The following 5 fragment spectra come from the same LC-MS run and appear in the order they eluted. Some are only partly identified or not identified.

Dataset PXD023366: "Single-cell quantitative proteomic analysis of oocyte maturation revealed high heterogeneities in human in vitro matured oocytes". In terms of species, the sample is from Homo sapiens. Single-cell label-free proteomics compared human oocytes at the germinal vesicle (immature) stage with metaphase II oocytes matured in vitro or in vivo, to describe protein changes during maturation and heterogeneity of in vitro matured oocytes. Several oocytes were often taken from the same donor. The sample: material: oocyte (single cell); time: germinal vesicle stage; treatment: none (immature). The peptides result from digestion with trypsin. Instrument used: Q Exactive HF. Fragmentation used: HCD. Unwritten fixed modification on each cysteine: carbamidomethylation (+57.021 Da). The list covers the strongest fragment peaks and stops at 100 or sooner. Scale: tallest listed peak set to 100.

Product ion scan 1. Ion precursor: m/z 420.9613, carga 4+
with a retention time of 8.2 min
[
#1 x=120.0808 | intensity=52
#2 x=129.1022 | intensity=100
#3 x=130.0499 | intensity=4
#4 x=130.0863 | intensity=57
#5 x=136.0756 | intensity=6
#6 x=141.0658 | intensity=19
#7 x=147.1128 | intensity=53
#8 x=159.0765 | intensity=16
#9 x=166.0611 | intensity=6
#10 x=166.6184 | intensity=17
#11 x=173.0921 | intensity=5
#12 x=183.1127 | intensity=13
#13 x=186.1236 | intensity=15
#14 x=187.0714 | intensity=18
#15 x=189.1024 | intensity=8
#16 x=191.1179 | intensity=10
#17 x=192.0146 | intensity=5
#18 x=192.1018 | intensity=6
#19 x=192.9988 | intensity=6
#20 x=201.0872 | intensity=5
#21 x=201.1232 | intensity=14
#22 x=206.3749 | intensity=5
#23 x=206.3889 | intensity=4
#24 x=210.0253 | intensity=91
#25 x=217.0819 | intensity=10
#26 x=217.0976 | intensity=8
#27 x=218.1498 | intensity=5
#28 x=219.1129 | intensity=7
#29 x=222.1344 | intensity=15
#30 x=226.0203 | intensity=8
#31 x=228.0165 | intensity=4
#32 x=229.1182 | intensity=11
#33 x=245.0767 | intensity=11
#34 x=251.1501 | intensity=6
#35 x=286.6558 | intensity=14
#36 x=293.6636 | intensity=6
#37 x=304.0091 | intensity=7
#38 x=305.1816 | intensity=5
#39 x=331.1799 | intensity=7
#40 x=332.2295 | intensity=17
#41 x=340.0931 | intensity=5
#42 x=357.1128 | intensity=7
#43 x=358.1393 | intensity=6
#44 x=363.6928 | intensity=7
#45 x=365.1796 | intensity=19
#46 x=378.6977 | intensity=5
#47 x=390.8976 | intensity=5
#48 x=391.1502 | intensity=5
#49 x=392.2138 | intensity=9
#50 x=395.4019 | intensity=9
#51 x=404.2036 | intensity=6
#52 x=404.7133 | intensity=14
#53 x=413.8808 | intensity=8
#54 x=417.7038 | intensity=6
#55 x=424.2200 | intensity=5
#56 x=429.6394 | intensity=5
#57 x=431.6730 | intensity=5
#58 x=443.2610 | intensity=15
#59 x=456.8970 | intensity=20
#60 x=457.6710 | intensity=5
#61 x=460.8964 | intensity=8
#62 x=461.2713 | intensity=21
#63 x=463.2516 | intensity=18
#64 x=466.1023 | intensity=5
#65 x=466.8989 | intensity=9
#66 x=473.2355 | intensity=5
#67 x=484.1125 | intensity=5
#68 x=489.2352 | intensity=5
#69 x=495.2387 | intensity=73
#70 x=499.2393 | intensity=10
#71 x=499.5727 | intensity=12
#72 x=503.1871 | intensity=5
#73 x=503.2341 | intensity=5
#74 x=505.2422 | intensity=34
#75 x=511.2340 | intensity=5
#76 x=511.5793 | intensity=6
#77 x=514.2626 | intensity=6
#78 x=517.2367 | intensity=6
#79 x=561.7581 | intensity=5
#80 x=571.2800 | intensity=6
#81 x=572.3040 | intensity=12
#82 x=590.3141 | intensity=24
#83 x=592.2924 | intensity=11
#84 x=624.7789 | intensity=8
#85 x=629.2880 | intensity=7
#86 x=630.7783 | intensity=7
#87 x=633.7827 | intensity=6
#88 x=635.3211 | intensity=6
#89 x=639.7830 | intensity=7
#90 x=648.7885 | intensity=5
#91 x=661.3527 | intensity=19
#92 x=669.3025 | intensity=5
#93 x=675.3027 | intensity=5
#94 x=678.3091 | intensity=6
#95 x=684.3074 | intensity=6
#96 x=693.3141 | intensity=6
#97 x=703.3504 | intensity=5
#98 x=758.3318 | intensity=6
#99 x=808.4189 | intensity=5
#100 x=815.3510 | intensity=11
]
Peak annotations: no assignments
ID: unknown

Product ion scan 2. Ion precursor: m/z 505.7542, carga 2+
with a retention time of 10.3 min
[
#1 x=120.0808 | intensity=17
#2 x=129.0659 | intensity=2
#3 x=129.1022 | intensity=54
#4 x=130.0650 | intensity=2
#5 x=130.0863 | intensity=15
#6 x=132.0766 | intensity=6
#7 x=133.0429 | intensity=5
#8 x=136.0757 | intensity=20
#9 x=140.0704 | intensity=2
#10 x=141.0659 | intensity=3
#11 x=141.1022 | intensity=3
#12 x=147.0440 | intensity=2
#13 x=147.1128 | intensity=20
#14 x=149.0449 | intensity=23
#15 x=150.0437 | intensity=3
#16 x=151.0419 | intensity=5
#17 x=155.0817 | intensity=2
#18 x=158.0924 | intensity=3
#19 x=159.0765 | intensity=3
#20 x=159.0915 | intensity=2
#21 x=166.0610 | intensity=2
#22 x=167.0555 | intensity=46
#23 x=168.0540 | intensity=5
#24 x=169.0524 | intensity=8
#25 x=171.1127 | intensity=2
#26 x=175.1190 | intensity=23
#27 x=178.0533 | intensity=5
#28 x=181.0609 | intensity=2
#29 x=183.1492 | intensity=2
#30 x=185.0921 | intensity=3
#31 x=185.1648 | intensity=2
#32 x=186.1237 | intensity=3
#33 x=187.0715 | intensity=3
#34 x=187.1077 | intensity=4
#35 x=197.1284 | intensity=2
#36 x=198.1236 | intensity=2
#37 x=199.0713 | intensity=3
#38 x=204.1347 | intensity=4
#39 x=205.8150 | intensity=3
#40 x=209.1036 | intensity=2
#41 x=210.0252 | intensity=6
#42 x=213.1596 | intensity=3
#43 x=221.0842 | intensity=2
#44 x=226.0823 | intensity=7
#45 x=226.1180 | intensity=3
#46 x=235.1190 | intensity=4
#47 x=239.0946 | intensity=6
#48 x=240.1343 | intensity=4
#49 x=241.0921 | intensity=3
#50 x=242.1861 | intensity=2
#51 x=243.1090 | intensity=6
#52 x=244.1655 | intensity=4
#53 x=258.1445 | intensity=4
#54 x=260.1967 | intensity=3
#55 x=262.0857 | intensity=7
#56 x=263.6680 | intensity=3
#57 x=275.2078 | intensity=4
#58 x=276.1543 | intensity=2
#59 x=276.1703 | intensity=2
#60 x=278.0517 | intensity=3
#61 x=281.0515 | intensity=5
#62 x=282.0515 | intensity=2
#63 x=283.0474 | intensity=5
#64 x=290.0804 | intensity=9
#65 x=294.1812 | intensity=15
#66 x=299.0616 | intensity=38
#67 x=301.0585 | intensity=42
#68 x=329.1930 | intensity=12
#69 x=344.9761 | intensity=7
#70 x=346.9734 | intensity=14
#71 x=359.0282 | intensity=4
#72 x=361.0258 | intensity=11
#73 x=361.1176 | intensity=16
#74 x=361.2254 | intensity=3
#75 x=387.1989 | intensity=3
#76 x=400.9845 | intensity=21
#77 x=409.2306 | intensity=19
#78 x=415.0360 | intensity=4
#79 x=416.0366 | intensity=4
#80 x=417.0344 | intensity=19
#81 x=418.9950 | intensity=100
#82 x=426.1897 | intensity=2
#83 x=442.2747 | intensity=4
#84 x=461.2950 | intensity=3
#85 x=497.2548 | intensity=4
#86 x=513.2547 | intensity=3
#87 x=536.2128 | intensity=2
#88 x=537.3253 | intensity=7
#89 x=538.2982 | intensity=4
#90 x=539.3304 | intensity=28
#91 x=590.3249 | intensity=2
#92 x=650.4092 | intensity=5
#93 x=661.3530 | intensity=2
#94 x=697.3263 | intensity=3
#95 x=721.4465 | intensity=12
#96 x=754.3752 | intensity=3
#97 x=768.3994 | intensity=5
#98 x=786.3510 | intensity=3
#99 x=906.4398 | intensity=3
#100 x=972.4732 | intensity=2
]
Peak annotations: y1 +R = 175.1190; y3 +PG = 329.1930; y4 +L = 442.2747; y5 +P = 539.3304; y7 +ND = 768.3994; b2 +NQ = 243.1090; y1-NH3 = 158.0924; b2-NH3 = 226.0823
ID: NQNDPLPGR (moderate, 65%)

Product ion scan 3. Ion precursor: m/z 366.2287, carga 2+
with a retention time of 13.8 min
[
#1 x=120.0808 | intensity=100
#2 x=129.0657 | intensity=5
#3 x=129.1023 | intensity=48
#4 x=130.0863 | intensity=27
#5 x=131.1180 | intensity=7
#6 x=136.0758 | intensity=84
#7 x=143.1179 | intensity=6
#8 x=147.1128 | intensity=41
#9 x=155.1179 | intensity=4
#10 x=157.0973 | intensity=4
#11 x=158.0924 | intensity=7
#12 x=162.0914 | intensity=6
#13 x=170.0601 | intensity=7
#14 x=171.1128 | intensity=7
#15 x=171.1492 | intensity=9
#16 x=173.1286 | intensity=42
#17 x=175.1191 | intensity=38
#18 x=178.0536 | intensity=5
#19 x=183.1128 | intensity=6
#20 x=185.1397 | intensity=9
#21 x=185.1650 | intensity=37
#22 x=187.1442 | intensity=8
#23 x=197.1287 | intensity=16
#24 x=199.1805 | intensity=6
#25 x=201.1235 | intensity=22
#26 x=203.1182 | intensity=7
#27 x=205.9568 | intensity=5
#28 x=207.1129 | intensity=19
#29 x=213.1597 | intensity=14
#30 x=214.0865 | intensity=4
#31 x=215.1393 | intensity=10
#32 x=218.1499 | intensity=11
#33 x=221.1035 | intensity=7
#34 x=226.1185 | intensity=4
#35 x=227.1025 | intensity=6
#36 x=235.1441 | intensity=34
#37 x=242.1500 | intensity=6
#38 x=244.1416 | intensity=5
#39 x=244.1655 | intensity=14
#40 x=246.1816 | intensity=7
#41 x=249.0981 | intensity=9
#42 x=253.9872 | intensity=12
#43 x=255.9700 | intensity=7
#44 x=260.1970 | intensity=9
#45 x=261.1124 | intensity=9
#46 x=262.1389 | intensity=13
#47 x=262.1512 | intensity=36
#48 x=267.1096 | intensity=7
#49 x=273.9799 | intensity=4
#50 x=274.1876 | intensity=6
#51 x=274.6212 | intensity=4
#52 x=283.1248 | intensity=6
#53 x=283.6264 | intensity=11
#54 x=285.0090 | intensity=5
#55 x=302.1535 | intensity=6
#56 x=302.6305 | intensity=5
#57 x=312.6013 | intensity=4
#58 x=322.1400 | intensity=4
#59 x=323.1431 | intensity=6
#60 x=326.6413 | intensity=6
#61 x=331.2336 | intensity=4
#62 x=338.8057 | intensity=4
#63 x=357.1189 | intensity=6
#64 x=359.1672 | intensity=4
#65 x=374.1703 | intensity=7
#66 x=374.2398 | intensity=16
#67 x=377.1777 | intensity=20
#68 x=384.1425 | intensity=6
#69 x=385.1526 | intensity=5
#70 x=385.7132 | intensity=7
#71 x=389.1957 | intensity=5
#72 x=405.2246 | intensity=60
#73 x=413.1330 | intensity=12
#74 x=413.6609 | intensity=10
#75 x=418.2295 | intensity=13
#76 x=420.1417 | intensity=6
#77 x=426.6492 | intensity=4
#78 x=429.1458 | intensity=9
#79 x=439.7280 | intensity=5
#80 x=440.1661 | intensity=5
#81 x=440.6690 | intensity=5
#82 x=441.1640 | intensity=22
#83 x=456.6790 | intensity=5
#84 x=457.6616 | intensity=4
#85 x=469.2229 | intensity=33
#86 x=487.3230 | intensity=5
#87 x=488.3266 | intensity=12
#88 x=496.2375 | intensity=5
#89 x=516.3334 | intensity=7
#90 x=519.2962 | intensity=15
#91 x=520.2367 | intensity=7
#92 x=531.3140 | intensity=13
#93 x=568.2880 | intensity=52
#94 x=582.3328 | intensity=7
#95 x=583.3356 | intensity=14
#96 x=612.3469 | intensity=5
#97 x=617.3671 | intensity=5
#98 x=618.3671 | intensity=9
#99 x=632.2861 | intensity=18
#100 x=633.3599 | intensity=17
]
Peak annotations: y1 +K = 147.1128; y2 +A = 218.1499; y3 +I = 331.2336; y5 +GM = 519.2962; y6 +V = 618.3671; b2 +IV = 213.1597; y1-H2O = 129.1023; y1-NH3 = 130.0863; y2-NH3 = 201.1235; a2 = 185.1650
ID: IVGMIAK (weak, 55%)

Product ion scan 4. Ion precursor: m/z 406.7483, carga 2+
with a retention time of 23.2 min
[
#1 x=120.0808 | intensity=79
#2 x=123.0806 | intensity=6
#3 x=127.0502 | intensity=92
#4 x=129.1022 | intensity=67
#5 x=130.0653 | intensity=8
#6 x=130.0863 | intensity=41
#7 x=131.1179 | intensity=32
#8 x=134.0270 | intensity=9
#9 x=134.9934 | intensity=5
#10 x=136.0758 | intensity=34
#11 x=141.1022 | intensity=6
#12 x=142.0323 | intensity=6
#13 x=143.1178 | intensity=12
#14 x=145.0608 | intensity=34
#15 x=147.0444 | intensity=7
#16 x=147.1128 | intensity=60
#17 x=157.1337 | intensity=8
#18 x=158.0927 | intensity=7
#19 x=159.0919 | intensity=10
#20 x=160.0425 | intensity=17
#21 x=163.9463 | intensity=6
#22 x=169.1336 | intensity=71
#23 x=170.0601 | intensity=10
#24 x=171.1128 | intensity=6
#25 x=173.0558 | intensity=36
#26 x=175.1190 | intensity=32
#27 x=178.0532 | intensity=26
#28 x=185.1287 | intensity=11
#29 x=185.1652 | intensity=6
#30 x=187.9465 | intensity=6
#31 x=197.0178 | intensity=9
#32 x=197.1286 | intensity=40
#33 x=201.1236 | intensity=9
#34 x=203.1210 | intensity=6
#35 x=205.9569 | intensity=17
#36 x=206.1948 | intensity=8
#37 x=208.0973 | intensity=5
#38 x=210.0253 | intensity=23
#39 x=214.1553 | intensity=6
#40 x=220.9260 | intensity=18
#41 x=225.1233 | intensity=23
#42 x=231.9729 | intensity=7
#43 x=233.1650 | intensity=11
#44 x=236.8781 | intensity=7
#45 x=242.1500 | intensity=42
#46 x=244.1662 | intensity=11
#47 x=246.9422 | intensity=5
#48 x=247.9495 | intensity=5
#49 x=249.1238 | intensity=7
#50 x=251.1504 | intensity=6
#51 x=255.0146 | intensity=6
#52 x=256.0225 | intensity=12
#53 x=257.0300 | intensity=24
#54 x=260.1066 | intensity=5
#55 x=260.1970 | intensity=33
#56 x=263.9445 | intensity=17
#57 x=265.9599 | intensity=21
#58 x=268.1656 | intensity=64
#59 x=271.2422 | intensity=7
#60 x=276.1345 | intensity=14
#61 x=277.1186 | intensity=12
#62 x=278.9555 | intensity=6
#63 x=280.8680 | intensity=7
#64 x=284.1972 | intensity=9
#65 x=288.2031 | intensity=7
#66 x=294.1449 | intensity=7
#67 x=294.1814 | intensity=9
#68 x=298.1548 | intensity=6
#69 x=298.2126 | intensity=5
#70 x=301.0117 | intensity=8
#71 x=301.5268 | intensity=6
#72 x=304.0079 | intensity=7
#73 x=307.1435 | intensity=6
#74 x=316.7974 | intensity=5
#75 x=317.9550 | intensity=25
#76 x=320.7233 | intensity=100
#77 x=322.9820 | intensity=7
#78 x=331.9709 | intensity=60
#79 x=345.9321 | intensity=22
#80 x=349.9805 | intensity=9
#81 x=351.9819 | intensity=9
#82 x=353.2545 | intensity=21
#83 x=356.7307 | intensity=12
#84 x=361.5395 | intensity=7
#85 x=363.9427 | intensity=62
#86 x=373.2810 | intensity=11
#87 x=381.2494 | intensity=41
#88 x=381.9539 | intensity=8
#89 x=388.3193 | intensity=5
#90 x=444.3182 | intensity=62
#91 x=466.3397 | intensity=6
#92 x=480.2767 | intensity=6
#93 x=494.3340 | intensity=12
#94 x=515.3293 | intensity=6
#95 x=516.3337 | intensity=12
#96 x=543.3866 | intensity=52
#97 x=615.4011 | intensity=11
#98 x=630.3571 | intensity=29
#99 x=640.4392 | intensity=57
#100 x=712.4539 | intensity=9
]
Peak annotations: y1 +K = 147.1128; y2 +L = 260.1970; y3 +I = 373.2810; y4 +A = 444.3182; y5 +V = 543.3866; y6 +P = 640.4392; y6++ = 320.7233; b2 +GD = 173.0558; y1-H2O = 129.1022; y1-NH3 = 130.0863; a2 = 145.0608; internal PVA = 268.1656; internal VAI = 284.1972; internal AIL = 298.2126; internal PVAI = 381.2494; internal PVAIL = 494.3340
ID: GDPVAILK (strong, 90%)
Molecular formula: C37H65N9O11
Mass error: +2.1 ppm
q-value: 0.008
From protein: Ribosome-binding protein 1 (RRBP1, Q9P2E9)

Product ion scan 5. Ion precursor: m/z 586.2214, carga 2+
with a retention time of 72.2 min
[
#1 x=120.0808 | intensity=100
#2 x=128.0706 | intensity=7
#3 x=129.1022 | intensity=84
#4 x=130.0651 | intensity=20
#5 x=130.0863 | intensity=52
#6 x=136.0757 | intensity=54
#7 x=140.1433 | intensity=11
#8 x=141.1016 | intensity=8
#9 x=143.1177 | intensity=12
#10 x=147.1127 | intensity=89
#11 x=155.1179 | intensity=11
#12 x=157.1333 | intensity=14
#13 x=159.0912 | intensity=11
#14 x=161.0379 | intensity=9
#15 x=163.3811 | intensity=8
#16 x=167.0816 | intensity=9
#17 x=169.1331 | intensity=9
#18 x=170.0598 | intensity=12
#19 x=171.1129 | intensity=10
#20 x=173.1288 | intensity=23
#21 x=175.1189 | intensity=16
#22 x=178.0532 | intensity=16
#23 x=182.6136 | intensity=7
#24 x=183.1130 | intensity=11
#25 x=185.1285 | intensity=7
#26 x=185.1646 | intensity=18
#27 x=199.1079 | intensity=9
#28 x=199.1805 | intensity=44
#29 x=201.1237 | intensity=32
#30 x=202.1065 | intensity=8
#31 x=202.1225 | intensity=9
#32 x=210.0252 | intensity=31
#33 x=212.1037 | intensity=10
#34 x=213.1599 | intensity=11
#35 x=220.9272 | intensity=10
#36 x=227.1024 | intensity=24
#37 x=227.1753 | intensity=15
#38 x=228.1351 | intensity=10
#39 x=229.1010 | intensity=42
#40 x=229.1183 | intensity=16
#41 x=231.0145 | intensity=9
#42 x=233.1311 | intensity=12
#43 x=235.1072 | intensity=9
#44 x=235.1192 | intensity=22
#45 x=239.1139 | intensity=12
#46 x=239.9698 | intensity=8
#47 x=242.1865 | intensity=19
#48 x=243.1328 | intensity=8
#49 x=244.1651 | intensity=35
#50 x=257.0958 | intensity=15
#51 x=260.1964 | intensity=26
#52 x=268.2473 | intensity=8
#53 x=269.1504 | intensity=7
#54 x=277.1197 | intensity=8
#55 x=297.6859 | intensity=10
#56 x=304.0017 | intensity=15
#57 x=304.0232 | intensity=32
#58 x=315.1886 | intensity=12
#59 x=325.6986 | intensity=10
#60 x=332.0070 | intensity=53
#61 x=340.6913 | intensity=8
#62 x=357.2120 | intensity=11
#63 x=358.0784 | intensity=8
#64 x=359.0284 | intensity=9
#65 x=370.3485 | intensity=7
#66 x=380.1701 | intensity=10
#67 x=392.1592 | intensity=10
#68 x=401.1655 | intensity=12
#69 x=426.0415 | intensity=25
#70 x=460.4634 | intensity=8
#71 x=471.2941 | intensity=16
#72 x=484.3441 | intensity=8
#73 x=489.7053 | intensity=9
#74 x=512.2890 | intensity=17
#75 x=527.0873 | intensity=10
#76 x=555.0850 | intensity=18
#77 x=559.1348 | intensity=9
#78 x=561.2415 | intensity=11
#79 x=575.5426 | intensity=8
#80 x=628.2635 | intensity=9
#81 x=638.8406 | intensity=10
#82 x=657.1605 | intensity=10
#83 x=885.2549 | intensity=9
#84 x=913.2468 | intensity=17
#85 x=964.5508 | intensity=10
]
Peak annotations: no assignments
ID: no peptide assigned